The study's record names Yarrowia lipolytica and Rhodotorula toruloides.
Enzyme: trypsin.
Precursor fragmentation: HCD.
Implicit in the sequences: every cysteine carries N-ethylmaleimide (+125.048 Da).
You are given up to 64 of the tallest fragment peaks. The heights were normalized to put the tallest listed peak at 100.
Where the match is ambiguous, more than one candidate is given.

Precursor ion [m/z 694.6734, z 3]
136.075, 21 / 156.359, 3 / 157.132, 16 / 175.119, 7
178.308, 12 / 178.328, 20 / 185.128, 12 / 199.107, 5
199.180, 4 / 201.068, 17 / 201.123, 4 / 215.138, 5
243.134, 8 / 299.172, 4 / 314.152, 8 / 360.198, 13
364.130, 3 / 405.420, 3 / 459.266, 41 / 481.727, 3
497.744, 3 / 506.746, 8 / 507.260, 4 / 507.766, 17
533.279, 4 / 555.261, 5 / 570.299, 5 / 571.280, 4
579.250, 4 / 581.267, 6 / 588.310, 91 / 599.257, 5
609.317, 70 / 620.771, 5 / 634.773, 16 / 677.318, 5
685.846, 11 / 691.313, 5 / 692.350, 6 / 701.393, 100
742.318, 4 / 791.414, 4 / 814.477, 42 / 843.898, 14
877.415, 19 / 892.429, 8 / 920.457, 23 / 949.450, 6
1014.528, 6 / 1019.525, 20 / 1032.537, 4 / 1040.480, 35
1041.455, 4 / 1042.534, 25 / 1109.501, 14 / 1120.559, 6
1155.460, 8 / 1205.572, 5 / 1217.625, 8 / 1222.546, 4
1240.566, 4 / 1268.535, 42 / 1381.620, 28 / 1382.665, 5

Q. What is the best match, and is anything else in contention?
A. {"ALNPHSQEYCIIEVNAR": "99%"}

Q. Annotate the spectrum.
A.
- 136.08: immonium Y
- 157.13: a(2)
- 175.12: y(1)
- 185.13: b(2)
- 215.14: internal IE-CO
- 243.13: internal IE
- 299.17: b(3)
- 360.20: y(3)
- 459.27: y(4)
- 533.28: b(5)
- 570.30: y(5)-H2O
- 571.28: y(5)-NH3
- 579.25: internal PHSQE
- 588.31: y(5)
- 634.77: b(10)++
- 691.31: b(11)++
- 701.39: y(6)
- 742.32: internal PHSQEY
- 814.48: y(7)
- 843.90: y(13)++
- 877.42: b(8)
- 892.43: y(14)++
- 949.45: y(15)++
- 1040.48: b(9)
- 1042.53: y(8)
- 1268.54: b(10)
- 1381.62: b(11)